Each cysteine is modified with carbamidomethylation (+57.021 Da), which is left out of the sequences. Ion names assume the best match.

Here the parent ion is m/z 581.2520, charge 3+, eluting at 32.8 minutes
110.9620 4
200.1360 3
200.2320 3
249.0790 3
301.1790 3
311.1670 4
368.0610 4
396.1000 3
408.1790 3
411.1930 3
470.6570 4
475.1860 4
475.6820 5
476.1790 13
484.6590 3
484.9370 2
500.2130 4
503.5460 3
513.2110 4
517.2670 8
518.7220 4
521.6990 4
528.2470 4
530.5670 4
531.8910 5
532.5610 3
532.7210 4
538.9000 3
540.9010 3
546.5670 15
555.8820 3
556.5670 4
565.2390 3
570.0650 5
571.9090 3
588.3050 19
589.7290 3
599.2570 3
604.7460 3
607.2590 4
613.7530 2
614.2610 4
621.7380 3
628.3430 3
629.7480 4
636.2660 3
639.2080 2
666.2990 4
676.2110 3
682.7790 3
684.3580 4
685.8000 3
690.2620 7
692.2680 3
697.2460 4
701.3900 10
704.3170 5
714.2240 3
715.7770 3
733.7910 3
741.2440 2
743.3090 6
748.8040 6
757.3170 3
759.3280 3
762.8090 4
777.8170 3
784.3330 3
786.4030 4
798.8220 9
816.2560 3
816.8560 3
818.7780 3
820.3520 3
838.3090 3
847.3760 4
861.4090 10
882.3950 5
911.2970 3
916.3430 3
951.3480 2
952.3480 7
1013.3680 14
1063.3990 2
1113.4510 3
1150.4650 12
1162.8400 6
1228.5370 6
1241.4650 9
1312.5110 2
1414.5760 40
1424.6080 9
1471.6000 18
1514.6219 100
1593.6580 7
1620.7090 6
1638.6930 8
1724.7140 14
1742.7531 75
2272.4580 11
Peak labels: y4 517.2670, y5 +A 588.3050, y6 +I 701.3900, y7 +C 861.4090, y10²⁺ +IAE[Cation:Fe] 614.2610, y12 +TW 1514.6219, b5 628.3430, y6-NH3 684.3580, y12-H2O²⁺ 748.8040, b3-H2O 311.1670, a2 200.1360
Leading candidate: NITWIAECIAQNQK + an iron(III) ion in place of three protons (+52.911 Da) (site open)
ID confidence: strong
Source protein: V-type proton ATPase subunit (PDIGIT_LOCUS15627, A0A9W4UUH1) | Location: 343-356 | Species: Periconia digitata

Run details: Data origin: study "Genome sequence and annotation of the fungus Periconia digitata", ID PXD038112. Taxon: Periconia digitata. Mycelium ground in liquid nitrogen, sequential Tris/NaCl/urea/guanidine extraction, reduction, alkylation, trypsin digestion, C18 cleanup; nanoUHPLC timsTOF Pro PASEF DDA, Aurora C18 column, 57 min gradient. Experimental condition: strain: Y3 (CNCM I-4278); material: mycelium. Cleaved with trypsin. Mass spectrometer: timsTOF Pro.